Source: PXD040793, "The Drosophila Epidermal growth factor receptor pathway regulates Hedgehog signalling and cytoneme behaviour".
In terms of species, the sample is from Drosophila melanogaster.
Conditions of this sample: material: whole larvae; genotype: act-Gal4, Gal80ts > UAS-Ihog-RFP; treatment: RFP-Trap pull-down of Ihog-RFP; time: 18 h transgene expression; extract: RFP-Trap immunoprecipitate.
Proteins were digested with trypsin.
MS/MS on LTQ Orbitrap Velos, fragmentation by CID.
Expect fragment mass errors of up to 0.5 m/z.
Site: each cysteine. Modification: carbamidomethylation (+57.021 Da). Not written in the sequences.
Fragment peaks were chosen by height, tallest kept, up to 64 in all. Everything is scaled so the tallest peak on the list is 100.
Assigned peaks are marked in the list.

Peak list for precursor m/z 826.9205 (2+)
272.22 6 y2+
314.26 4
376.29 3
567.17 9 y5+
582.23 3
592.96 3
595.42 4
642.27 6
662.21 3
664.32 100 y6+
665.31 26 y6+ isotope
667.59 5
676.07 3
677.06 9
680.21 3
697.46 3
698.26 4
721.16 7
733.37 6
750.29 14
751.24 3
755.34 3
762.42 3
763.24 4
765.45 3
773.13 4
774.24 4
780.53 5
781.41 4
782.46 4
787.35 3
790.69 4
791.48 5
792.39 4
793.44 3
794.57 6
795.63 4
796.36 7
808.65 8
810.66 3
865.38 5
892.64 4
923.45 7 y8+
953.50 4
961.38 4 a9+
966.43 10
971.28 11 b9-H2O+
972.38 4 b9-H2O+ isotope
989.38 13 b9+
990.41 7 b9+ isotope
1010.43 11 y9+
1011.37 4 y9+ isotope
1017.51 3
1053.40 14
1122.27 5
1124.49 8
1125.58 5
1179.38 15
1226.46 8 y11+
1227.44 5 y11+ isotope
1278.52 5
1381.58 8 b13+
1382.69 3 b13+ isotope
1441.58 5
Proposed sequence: IEAISESVCPPPTPR [almost certain]
Modified residues: only the fixed ones | Chemical formula: C71H117N19O24S | Monoisotopic mass: 1651.8240 Da | From protein: LD47970p (anon-WO0172774.58, Q9VTZ7) | Location: 55-69